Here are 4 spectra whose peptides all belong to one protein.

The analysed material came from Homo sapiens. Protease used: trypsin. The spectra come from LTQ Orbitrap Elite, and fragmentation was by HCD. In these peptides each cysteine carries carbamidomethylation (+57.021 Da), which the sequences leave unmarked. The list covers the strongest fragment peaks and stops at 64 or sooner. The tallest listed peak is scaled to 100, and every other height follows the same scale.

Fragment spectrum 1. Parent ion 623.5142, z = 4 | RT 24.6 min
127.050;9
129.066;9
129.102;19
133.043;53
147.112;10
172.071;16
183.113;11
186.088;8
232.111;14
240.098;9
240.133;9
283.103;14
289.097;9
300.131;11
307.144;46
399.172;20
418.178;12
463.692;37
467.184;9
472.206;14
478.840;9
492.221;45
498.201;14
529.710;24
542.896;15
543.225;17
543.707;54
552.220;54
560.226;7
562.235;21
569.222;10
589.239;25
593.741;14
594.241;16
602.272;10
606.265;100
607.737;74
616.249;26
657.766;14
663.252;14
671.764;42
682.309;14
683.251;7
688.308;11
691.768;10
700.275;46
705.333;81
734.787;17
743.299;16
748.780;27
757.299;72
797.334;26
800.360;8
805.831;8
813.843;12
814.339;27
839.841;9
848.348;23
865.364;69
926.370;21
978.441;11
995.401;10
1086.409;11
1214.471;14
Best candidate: HCRDIDECQQGNLCVNGQCK [99%]
Peak annotations: 147.112 -> y1; 307.144 -> y2; 492.221 -> y4; 606.265 -> y5; 705.333 -> y6; 865.364 -> y7; 978.441 -> y8; 569.222 -> b4; 682.309 -> b5; 797.334 -> b6; 399.172 -> b6 2+; 926.370 -> b7; 463.692 -> b7 2+; 1086.409 -> b8; 543.707 -> b8 2+; 1214.471 -> b9; 607.737 -> b9 2+; 671.764 -> b10 2+; 700.275 -> b11 2+; 467.184 -> b11 3+; 757.299 -> b12 2+; 813.843 -> b13 2+; 542.896 -> b13 3+; 129.102 -> y1-H2O; 418.178 -> y3-NH3; 589.239 -> y5-NH3; 688.308 -> y6-NH3; 848.348 -> y7-NH3; 663.252 -> b10-NH3 2+; 691.768 -> b11-NH3 2+; 748.780 -> b12-NH3 2+; 172.071 -> int(GN); 186.088 -> int(QG); 289.097 -> int(CQ); 300.131 -> int(QGN); 133.043 -> imm. C(cam)

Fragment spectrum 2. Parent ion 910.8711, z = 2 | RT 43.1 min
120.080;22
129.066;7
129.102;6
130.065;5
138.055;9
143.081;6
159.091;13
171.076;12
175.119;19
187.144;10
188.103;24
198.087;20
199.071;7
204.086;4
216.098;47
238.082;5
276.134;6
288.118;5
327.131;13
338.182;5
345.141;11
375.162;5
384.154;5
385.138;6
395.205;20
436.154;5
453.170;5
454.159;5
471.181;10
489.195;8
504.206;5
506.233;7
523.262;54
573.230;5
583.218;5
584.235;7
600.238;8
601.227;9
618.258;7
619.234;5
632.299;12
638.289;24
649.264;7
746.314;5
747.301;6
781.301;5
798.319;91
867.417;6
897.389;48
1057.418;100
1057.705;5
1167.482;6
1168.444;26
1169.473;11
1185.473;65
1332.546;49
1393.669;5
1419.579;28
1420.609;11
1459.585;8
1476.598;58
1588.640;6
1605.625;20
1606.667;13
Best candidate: NTEGSFQCVCDQGYR [99%]
Peak annotations: 175.119 -> y1; 338.182 -> y2; 395.205 -> y3; 523.262 -> y4; 638.289 -> y5; 798.319 -> y6; 897.389 -> y7; 1057.418 -> y8; 1185.473 -> y9; 1332.546 -> y10; 1419.579 -> y11; 1476.598 -> y12; 216.098 -> b2; 345.141 -> b3; 489.195 -> b5; 506.233 -> y4-NH3; 1168.444 -> y9-NH3; 584.235 -> y9-H2O 2+; 198.087 -> b2-H2O; 199.071 -> b2-NH3; 327.131 -> b3-H2O; 384.154 -> b4-H2O; 385.138 -> b4-NH3; 471.181 -> b5-H2O; 618.258 -> b6-H2O; 619.234 -> b6-NH3; 746.314 -> b7-H2O; 747.301 -> b7-NH3; 188.103 -> a2; 276.134 -> int(FQ); 288.118 -> int(TEG); 120.080 -> imm. F

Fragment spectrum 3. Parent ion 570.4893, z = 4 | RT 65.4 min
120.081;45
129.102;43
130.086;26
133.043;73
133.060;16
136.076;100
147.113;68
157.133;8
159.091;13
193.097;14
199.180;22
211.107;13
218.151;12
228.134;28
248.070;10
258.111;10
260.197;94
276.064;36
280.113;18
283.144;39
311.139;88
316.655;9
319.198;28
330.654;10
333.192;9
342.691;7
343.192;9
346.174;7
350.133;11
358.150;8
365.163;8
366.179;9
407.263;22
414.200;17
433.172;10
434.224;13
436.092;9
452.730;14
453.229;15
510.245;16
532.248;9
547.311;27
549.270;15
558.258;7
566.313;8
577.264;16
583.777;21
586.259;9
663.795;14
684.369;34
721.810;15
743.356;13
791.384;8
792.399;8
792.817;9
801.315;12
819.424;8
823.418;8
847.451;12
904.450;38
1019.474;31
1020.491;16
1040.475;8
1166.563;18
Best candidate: VQEGYTCDCFDGYHLDTAK [99%]
Peak annotations: 147.113 -> y1; 218.151 -> y2; 319.198 -> y3; 434.224 -> y4; 547.311 -> y5; 684.369 -> y6; 342.691 -> y6 2+; 283.144 -> y7 3+; 904.450 -> y8; 452.730 -> y8 2+; 1019.474 -> y9; 510.245 -> y9 2+; 1166.563 -> y10; 583.777 -> y10 2+; 663.795 -> y11 2+; 801.315 -> y13 2+; 228.134 -> b2; 414.200 -> b4; 577.264 -> b5; 129.102 -> y1-H2O; 130.086 -> y1-NH3; 792.817 -> y13-NH3 2+; 211.107 -> b2-NH3; 549.270 -> a5; 248.070 -> int(CD-CO); 258.111 -> int(QE); 276.064 -> int(CD); 350.133 -> int(EGY); 358.150 -> int(GYH); 366.179 -> int(HLD); 120.081 -> imm. F; 133.043 -> imm. C(cam); 136.076 -> imm. Y; 453.229 -> y8 2+ isotope

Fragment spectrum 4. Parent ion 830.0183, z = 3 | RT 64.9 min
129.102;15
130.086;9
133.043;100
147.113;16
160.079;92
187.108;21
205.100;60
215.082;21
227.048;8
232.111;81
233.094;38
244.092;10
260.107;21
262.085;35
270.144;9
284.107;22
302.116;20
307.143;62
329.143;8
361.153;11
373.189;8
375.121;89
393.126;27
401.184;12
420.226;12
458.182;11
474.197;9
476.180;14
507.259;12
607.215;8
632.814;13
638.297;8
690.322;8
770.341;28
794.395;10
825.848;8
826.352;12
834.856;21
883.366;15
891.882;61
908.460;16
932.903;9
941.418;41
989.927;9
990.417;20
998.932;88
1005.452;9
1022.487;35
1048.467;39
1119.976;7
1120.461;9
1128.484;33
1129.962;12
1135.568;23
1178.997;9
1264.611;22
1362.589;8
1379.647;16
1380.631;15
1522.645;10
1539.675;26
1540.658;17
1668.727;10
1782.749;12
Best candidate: MTCVDVNECDELNNRMSLCK [99%]
Peak annotations: 147.113 -> y1; 307.143 -> y2; 420.226 -> y3; 507.259 -> y4; 638.297 -> y5; 794.395 -> y6; 908.460 -> y7; 1022.487 -> y8; 1135.568 -> y9; 1264.611 -> y10; 632.814 -> y10 2+; 1379.647 -> y11; 690.322 -> y11 2+; 1539.675 -> y12; 770.341 -> y12 2+; 1668.727 -> y13; 834.856 -> y13 2+; 1782.749 -> y14; 891.882 -> y14 2+; 941.418 -> y15 2+; 998.932 -> y16 2+; 1048.467 -> y17 2+; 1128.484 -> y18 2+; 1178.997 -> y19 2+; 233.094 -> b2; 393.126 -> b3; 607.215 -> b5; 129.102 -> y1-H2O; 130.086 -> y1-NH3; 1005.452 -> y8-NH3; 1362.589 -> y11-NH3; 1522.645 -> y12-NH3; 825.848 -> y13-H2O 2+; 826.352 -> y13-NH3 2+; 883.366 -> y14-NH3 2+; 932.903 -> y15-NH3 2+; 989.927 -> y16-H2O 2+; 990.417 -> y16-NH3 2+; 1119.976 -> y18-NH3 2+; 215.082 -> b2-H2O; 375.121 -> b3-H2O; 205.100 -> a2; 232.111 -> int(CV-CO); 244.092 -> int(NE); 260.107 -> int(CV); 262.085 -> int(TC); 329.143 -> int(DVN); 361.153 -> int(TCV); 476.180 -> int(TCVD); 133.043 -> imm. C(cam)

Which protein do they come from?
Latent-transforming growth factor beta-binding protein 1 (LTBP1, Q14766).